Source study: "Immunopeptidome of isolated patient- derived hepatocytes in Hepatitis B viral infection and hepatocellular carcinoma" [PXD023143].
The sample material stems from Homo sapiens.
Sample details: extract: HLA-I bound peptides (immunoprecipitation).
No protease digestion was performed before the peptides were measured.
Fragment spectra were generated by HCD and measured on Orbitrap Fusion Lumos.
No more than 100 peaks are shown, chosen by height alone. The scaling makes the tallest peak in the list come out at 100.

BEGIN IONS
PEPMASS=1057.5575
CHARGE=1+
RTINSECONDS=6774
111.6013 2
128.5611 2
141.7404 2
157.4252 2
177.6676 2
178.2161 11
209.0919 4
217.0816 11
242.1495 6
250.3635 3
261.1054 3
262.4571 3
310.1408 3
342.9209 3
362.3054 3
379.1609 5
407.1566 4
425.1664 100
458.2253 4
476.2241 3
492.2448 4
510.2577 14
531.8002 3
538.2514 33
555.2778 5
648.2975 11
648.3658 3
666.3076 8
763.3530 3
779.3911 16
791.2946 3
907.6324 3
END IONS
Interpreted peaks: 209.09 = b2 +(-17.03)-QP, 310.14 = b3 +T, 425.17 = b4 +D, 538.25 = b5 +L, 666.31 = b6 +Q, 779.39 = b7 +L, 407.16 = b4-H2O, 648.30 = b6-H2O, 510.26 = a5, 217.08 = int. TD, 242.15 = int. LQ, 458.23 = int. TDLQ, 555.28 = int. PTDLQ
Proposed peptides:
#1 (-17.03)-QPTDLQLLF, 0.99
Formula: C50H76N10O15; Mass error: +1.0 ppm; Bonds covered: 6 of 8; Protein: Myotubularin-related protein 10 (MTMR10, Q9NXD2); Position in protein: 168-176; Organism: Homo sapiens